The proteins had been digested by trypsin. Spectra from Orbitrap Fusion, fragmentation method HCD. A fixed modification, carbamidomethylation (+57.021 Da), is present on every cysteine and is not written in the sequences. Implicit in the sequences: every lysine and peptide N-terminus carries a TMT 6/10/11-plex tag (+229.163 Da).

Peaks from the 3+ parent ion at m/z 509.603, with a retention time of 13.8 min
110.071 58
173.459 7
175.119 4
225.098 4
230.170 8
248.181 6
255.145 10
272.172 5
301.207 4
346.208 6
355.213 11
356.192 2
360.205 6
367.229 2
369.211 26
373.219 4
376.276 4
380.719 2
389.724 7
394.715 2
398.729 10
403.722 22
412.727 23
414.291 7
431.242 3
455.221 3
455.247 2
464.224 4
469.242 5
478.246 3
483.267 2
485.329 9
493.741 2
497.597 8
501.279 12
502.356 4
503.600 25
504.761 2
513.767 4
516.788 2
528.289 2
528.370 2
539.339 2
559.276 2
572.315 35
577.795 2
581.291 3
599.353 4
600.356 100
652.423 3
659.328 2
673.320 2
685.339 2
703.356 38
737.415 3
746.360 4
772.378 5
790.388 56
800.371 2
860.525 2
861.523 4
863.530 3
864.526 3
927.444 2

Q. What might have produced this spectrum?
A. {"ALADHSMAQTPR": "99%"}

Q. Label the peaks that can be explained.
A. 110.071 Imm-H; 175.119 y1; 225.098 int(HS); 230.170 cleaved tag; 255.145 y2-NH3; 272.172 y2; 301.207 b1; 355.213 y3-H2O; 356.192 y3-NH3; 360.205 b5-H2O²⁺; 369.211 b5²⁺; 373.219 y3; 403.722 b6-H2O²⁺; 412.727 b6²⁺; 414.291 b2; 455.221 y8-H2O²⁺; 464.224 y8²⁺; 469.242 b7-H2O²⁺; 478.246 b7²⁺; 483.267 y4-H2O; 485.329 b3; 501.279 y4; 503.600 p-H2O³⁺; 504.761 b8-H2O²⁺; 513.767 b8²⁺; 572.315 y5; 577.795 b9²⁺; 600.356 b4; 685.339 y6-H2O; 703.356 y6; 737.415 b5; 772.378 y7-H2O; 790.388 y7; 927.444 y8

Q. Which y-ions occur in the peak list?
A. y1, y2, y3, y4, y5, y6, y7 and y8.

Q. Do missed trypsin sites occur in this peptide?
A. The peptide contains none.